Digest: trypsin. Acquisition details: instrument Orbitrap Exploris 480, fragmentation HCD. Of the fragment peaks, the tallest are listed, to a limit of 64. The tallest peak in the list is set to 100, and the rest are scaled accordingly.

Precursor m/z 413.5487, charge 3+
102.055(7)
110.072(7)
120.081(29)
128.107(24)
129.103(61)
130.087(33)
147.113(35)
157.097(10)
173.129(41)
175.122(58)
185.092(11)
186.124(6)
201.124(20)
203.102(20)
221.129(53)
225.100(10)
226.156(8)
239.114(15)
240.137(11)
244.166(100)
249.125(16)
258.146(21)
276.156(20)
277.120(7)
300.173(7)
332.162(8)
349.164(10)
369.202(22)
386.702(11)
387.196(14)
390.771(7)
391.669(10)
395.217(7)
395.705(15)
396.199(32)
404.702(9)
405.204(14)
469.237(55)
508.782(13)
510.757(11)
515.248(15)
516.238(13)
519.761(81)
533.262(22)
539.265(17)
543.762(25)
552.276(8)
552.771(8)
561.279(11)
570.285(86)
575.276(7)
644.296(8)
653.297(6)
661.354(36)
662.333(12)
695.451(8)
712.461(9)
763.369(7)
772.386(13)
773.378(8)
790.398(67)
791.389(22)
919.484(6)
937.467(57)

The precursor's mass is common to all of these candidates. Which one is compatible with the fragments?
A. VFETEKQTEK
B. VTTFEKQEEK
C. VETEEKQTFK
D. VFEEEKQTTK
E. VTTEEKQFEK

B - VTTFEKQEEK.

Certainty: confident
Fragment matches: y1 (147.113), y2 (276.156), y3 (405.204), y3++ (203.102), y4 (533.262), y5 (661.354), y6 (790.398), y6++ (395.705), y7 (937.467), y7++ (469.237), y8++ (519.761), y9++ (570.285), b2 (201.124), y1-H2O (129.103), y1-NH3 (130.087), y2-H2O (258.146), y4-H2O (515.248), y4-NH3 (516.238), y6-H2O (772.386), y6-NH3 (773.378), y6-H2O++ (386.702), y8-H2O++ (510.757), y9-H2O++ (561.279), a2 (173.129), int TF-CO (221.129), int TF (249.125), int FE (277.120), imm(E) (102.055), imm(F) (120.081)